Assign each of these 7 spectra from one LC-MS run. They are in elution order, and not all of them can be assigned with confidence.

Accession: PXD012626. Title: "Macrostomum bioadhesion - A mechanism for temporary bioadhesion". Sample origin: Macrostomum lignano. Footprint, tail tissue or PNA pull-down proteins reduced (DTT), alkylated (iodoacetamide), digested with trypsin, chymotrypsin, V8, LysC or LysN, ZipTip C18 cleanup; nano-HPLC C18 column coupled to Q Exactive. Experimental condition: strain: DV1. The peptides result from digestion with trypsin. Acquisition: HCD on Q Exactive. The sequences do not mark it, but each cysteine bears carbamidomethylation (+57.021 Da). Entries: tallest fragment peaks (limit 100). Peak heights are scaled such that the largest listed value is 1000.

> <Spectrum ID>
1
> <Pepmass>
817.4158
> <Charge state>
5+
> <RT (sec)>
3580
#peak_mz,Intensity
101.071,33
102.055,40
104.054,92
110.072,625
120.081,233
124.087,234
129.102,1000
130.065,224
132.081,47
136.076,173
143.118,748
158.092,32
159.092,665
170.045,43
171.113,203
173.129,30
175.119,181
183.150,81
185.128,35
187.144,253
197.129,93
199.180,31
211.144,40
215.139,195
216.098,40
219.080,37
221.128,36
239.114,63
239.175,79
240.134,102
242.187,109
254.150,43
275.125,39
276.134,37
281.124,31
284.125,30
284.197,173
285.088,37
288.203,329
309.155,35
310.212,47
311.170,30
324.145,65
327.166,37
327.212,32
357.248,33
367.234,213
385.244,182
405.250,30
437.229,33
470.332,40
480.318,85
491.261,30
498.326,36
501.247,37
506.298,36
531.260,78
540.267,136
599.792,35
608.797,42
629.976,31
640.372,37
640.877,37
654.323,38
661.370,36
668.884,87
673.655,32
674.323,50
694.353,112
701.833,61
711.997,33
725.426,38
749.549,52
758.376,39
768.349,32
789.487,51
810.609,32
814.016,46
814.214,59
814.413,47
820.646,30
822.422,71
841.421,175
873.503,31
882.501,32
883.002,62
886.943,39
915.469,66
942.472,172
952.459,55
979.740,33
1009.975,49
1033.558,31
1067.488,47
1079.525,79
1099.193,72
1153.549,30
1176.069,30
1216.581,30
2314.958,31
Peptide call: GILTLKYPIE(+14.02)HGIVTNWDDMEKIWHHTFYNELR (likely, 80%)
Measured neutral mass: 4082.043 Da
Identified fragments:
175.119 → y1
288.203 → y2
694.353 → y5
841.421 → y6
942.472 → y7
1079.525 → y8
540.267 → y8++
1216.581 → y9
608.797 → y9++
701.833 → y10++
758.376 → y11++
822.422 → y12++
886.943 → y13++
952.459 → y14++
1009.975 → y15++
673.655 → y15+++
1067.488 → y16++
711.997 → y16+++
171.113 → b2
284.197 → b3
385.244 → b4
498.326 → b5
789.487 → b7
640.372 → b11++
668.884 → b12++
725.426 → b13++
882.501 → b16++
158.092 → y1-NH3
531.260 → y8-H2O++
599.792 → y9-H2O++
367.234 → b4-H2O
480.318 → b5-H2O
873.503 → b16-H2O++
143.118 → a2
357.248 → a4
470.332 → a5
814.016 → precursor-NH3^5
183.150 → internal PI-CO
187.144 → internal LT-CO
197.129 → internal LT-H2O
211.144 → internal PI
215.139 → internal LT
216.098 → internal TN
239.114 → internal HT
242.187 → internal LK
275.125 → internal HH
281.124 → internal E(+14.02)H
324.145 → internal WH
405.250 → internal LKY
437.229 → internal IWH
491.261 → internal PIE(+14.02)H
501.247 → internal VTNW
506.298 → internal TLKY
661.370 → internal PIE(+14.02)HGI
102.055 → immonium E
104.054 → immonium M
110.072 → immonium H
120.081 → immonium F
136.076 → immonium Y
159.092 → immonium W
640.877 → b11++ 13C
814.214 → precursor-NH3^5 13C
814.413 → precursor-NH3^5 13C2
883.002 → b16++ 13C

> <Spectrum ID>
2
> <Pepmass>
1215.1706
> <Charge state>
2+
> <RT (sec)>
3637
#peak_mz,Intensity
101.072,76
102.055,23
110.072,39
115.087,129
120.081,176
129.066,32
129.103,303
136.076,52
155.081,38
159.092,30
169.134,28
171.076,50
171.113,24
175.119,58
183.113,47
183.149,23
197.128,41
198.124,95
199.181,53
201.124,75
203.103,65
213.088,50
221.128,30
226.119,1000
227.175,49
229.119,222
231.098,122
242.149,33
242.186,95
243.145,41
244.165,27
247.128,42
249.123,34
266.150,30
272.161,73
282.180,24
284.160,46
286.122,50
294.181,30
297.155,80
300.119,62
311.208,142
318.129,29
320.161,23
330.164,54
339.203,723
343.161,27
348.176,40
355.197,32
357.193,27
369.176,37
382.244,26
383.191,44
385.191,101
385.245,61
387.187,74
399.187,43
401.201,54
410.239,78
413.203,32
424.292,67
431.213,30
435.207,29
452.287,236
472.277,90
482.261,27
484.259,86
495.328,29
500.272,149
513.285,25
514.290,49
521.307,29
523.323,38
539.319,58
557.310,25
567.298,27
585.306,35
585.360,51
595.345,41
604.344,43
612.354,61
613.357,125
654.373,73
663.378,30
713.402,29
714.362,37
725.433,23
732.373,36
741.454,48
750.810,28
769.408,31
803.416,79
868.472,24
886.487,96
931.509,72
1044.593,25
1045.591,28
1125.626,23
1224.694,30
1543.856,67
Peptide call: VETGILKPGMVVTFAPQILSTEV (confident, 99%)
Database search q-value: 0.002 | Measured neutral mass: 2428.327 Da
Identified fragments:
247.128 → y2
348.176 → y3
435.207 → y4
886.487 → y8
229.119 → b2
330.164 → b3
387.187 → b4
500.272 → b5
613.357 → b6
741.454 → b7
1125.626 → b11
1224.694 → b12
663.378 → b13++
1543.856 → b15
868.472 → y8-H2O
369.176 → b4-H2O
482.261 → b5-H2O
595.345 → b6-H2O
604.344 → b12-NH3++
654.373 → b13-H2O++
201.124 → a2
472.277 → a5
585.360 → a6
272.161 → internal TGI
286.122 → internal PGM
297.155 → internal APQ
300.119 → internal STE-H2O
318.129 → internal STE
320.161 → internal TFA
339.203 → internal PQI
385.191 → internal PGMV
385.245 → internal TGIL
401.201 → internal ETGI
410.239 → internal APQI
431.213 → internal LSTE
452.287 → internal PQIL
484.259 → internal PGMVV
539.319 → internal PQILS
585.306 → internal PGMVVT
101.072 → immonium Q
102.055 → immonium E
120.081 → immonium F

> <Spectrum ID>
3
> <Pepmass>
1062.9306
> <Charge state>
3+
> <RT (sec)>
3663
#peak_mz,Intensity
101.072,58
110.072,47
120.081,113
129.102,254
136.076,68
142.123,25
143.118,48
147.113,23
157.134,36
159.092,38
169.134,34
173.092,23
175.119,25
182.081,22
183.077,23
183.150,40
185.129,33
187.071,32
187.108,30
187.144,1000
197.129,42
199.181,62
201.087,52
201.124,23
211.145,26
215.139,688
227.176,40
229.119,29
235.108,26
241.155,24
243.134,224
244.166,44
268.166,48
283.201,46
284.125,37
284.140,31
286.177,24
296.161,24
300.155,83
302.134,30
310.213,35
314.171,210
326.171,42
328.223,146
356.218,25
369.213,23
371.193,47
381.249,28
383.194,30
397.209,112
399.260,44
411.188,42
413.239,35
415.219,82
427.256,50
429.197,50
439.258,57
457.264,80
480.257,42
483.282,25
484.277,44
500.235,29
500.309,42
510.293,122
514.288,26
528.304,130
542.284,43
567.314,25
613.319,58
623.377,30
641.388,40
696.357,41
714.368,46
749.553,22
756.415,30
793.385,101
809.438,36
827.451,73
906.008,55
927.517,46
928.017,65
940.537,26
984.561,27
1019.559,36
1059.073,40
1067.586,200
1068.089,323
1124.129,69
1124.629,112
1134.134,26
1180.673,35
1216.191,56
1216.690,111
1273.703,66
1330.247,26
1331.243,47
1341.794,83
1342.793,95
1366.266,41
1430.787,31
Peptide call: TLIEALDAIIPPERPTDKPLRLPLQDVY (probable, 90%)
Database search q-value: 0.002 | Measured neutral mass: 3185.770 Da
Identified fragments:
182.081 → y1
1341.794 → y11
906.008 → y15++
1067.586 → y18++
1124.129 → y19++
1180.673 → y20++
1216.191 → y21++
1273.703 → y22++
1330.247 → y23++
215.139 → b2
328.223 → b3
457.264 → b4
528.304 → b5
641.388 → b6
756.415 → b7
827.451 → b8
940.537 → b9
1059.073 → y18-NH3++
197.129 → b2-H2O
310.213 → b3-H2O
439.258 → b4-H2O
510.293 → b5-H2O
623.377 → b6-H2O
809.438 → b8-H2O
187.144 → a2
500.309 → a5
157.134 → internal AL-CO
173.092 → internal EA-CO
183.077 → internal EA-H2O
183.150 → internal IP-CO
185.129 → internal AL
187.071 → internal DA
199.181 → internal LI-CO
201.087 → internal EA
201.124 → internal LD-CO
211.145 → internal IP
227.176 → internal LI
229.119 → internal LD
243.134 → internal IE
296.161 → internal IEA-H2O
300.155 → internal ALD
314.171 → internal IEA
356.218 → internal LIE
371.193 → internal ALDA
413.239 → internal LDAI
427.256 → internal LIEA
429.197 → internal EALD
480.257 → internal PPER
101.072 → immonium Q
136.076 → immonium Y
1068.089 → y18++ 13C
1124.629 → y19++ 13C
1216.690 → y21++ 13C
1342.793 → y11 13C

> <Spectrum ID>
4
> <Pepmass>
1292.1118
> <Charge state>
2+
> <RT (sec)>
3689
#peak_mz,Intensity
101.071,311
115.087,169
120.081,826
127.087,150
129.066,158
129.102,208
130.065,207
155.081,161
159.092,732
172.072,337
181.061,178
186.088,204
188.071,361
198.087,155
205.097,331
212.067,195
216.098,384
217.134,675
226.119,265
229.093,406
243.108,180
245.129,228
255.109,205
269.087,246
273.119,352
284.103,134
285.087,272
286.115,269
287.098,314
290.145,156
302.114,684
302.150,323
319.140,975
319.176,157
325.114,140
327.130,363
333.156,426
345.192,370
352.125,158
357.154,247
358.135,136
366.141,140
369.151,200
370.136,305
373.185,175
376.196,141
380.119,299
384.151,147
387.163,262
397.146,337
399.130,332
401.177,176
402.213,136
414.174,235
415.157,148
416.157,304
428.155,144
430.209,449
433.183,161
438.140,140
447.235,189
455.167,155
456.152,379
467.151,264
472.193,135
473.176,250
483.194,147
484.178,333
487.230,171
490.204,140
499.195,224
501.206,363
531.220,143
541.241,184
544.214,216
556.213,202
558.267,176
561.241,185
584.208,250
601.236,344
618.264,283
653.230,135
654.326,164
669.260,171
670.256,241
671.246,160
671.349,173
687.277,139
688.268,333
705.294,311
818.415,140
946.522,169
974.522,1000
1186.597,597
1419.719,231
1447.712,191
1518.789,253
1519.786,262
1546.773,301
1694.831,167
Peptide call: AGPFGQLFRPDNFVFGQSGAGNNW (confident, 99%)
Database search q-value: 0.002 | Measured neutral mass: 2582.209 Da
Identified fragments:
205.097 → y1
319.140 → y2
433.183 → y3
490.204 → y4
561.241 → y5
618.264 → y6
705.294 → y7
129.066 → b2
226.119 → b3
373.185 → b4
430.209 → b5
558.267 → b6
671.349 → b7
818.415 → b8
974.522 → b9
1186.597 → b11
1447.712 → b13
1546.773 → b14
302.114 → y2-NH3
416.157 → y3-NH3
472.193 → y4-H2O
473.176 → y4-NH3
544.214 → y5-NH3
601.236 → y6-NH3
687.277 → y7-H2O
688.268 → y7-NH3
541.241 → b6-NH3
654.326 → b7-NH3
101.071 → a2
345.192 → a4
402.213 → a5
946.522 → a9
1419.719 → a13
1518.789 → a14
186.088 → internal GAG
198.087 → internal SGA-H2O
216.098 → internal SGA
243.108 → internal AGN
255.109 → internal GQS-H2O
273.119 → internal GQS
286.115 → internal GNN
302.150 → internal GPF
327.130 → internal PDN
333.156 → internal FGQ
357.154 → internal AGNN
120.081 → immonium F
159.092 → immonium W
1519.786 → a14 13C

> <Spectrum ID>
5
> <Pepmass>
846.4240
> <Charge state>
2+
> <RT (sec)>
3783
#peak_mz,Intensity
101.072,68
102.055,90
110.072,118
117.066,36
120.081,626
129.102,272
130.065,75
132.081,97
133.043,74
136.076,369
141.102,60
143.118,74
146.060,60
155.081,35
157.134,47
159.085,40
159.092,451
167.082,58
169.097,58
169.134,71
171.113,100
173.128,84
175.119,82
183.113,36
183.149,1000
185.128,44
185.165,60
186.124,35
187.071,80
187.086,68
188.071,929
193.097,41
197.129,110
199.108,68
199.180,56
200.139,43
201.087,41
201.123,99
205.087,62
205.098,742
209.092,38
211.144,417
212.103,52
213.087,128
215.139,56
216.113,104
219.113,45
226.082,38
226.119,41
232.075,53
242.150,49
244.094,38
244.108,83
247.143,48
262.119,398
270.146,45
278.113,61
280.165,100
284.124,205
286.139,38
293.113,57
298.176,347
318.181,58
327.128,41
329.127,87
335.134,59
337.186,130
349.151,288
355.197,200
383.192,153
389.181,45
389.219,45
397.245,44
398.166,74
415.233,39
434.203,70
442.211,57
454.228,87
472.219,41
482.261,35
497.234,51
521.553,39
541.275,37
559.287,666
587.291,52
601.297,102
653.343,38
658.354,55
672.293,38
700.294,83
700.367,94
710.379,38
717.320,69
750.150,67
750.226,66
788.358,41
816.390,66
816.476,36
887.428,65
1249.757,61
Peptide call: VGYNPDAVAFVPISGW (confident, 99%)
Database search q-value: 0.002 | Measured neutral mass: 1690.833 Da
Identified fragments:
205.098 → y1
262.119 → y2
349.151 → y3
559.287 → y5
658.354 → y6
434.203 → b4
717.320 → b7
816.390 → b8
887.428 → b9
187.086 → y1-H2O
244.108 → y2-H2O
541.275 → y5-H2O
700.294 → b7-NH3
129.102 → a2
242.150 → internal AVA
280.165 → internal PIS-H2O
284.124 → internal PDA
286.139 → internal DAV
298.176 → internal PIS
318.181 → internal VAF
327.128 → internal NPD
335.134 → internal GYN
355.197 → internal PISG
383.192 → internal PDAV
389.219 → internal AVAF
397.245 → internal VPIS
398.166 → internal NPDA
415.233 → internal AFVP
454.228 → internal PDAVA
601.297 → internal PDAVAF
120.081 → immonium F
136.076 → immonium Y
159.092 → immonium W

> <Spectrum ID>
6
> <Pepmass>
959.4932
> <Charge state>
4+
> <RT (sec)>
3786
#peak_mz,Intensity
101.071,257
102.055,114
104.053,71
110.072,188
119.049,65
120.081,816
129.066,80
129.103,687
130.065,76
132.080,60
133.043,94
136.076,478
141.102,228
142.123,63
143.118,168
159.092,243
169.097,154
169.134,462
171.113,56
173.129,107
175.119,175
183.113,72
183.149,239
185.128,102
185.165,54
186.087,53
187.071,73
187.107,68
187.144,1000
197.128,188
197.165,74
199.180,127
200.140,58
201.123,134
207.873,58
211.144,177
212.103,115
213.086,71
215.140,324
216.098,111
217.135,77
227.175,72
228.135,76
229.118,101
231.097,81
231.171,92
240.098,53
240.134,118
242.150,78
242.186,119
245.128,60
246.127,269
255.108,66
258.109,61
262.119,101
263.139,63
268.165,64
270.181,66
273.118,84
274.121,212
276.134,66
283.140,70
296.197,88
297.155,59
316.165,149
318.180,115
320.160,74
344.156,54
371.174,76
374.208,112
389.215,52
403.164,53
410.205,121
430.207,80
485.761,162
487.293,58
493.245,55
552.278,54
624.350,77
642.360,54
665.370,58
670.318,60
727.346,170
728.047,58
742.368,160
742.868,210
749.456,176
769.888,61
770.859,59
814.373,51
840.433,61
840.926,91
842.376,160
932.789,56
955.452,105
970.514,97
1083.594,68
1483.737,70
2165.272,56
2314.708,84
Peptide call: TIPLYLHFAQLAGNTEICLPVPAFNVLN(+0.98)GGSHAGNK (probable, 90%)
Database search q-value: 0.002 | Measured neutral mass: 3833.944 Da
Identified fragments:
318.180 → y3
389.215 → y4
670.318 → y7
727.346 → y8
842.376 → y9
955.452 → y10
1483.737 → y15
742.368 → y15++
840.433 → y17++
215.140 → b2
129.103 → y1-H2O
197.128 → b2-H2O
187.144 → a2
242.150 → internal LAG
255.108 → internal GNT-H2O
268.165 → internal VPA
273.118 → internal GNT
316.165 → internal PAF
344.156 → internal AGNT
371.174 → internal CLP
374.208 → internal PLY
403.164 → internal EIC
430.207 → internal PAFN
487.293 → internal IPLY
624.350 → internal PLYLH
642.360 → internal PAFNVL
101.071 → immonium Q
102.055 → immonium E
110.072 → immonium H
120.081 → immonium F
133.043 → immonium C(cam)
136.076 → immonium Y
742.868 → y15++ 13C

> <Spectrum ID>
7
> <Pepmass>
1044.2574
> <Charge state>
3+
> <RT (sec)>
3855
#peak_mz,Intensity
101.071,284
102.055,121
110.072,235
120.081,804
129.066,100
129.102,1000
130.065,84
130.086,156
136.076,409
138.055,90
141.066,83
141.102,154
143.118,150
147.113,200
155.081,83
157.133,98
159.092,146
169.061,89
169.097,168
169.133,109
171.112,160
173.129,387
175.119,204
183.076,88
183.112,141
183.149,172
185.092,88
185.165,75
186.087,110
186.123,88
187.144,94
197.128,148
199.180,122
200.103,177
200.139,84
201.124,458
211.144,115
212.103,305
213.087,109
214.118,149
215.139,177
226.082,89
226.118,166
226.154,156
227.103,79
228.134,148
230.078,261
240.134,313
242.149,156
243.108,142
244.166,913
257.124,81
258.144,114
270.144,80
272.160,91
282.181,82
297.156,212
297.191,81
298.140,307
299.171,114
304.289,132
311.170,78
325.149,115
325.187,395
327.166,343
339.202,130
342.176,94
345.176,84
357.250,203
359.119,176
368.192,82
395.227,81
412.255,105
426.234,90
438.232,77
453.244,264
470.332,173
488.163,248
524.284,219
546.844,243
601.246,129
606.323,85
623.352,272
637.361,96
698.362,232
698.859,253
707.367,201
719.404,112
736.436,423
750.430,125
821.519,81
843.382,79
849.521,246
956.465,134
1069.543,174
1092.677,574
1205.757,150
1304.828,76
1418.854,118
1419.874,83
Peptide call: NDEELNKLLSGVTVAQGGVLPNIQAVLLPK isolated at M+1 (confident, 99%)
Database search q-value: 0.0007 | Measured neutral mass: 3129.750 Da (M+1 peak)
Identified fragments:
147.113 → y1
244.166 → y2
357.250 → y3
470.332 → y4
1092.677 → y10
546.844 → y10++
1205.757 → y11
1304.828 → y12
1418.854 → y14
230.078 → b2
359.119 → b3
488.163 → b4
601.246 → b5
843.382 → b7
956.465 → b8
1069.543 → b9
707.367 → b13++
129.102 → y1-H2O
130.086 → y1-NH3
226.154 → y2-H2O
698.362 → b13-H2O++
698.859 → b13-NH3++
214.118 → internal GGV
240.134 → internal LSG-H2O
243.108 → internal QGG
257.124 → internal AQG
258.144 → internal LSG
272.160 → internal TVA
299.171 → internal VAQ
325.187 → internal LPN
342.176 → internal QGGV
345.176 → internal SGVT
412.255 → internal IQAV
453.244 → internal PNIQ
524.284 → internal PNIQA
623.352 → internal PNIQAV
101.071 → immonium Q
102.055 → immonium E